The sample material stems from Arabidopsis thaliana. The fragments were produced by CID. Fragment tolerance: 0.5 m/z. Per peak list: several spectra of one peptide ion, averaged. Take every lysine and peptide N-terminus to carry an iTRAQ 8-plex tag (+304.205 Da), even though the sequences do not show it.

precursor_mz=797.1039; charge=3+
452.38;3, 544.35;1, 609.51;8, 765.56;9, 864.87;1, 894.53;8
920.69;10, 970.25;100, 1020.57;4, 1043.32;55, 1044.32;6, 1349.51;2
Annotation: b10-H2O 2+ at 609.51 | y4 at 765.56 | y5 at 894.53 | b15 2+ at 920.69 | b16 2+ at 970.25 | b8 at 1020.57
Hits:
1) SVNPGFGGQSFIESQVK	0.60